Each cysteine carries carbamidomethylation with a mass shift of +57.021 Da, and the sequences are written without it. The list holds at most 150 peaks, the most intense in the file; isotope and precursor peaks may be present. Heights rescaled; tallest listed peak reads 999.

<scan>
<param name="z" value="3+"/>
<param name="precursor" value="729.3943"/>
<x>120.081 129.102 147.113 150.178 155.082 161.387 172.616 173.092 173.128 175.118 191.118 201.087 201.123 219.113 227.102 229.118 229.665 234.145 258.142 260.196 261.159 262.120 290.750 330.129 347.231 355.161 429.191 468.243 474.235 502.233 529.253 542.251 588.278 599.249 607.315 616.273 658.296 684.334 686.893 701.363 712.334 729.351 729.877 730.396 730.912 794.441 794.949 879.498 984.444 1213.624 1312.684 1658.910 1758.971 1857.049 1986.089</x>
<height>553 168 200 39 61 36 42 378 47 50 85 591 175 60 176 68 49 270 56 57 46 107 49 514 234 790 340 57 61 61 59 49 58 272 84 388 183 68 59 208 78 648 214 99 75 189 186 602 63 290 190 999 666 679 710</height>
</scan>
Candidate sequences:
* AEEVVAQSGTRLADDVVVLSK, probability 99%
Modifications: none
Molecular formula: C93H160N26O34
Calculated mass: 2185.1590 Da
Mass error: +0.9 ppm
Share of listed intensity explained: 50%
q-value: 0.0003
Source protein: Dolichyl-diphosphooligosaccharide--protein glycosyltransferase subunit 2 (LOC113496346, A0A7E5VSK8)
Protein positions: 295-315
Taxon: Trichoplusia ni
Measured neutral mass: 2185.161 Da
Order taken from the database: A1-E2, Q7-S8, G9-A13, D14-V18
Explained peaks:
- 129.102: y1-H2O
- 147.113: y1
- 173.092: a2
- 173.128: int LS-CO
- 201.087: b2
- 201.123: int LS
- 229.118: int EV
- 234.145: y2
- 330.129: b3
- 347.231: y3
- 686.893: y13++
- 794.441: y15++
- 794.949: y15++ isotope
- 879.498: y17++
- 1312.684: b13
- 1658.910: y16
- 1857.049: y18
- 1986.089: y19

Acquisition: The study's record names Spodoptera frugiperda and Trichoplusia ni. Recorded for this sample: strain: High Five; material: cells; extract: tryptic peptides, high pH reversed-phase prefractionated; method: MaxQuant Andromeda peak list, HCD FTMS. enzyme=trypsin. The peak lists were processed by MaxQuant, which moves fragments of known charge to their 1+ m/z.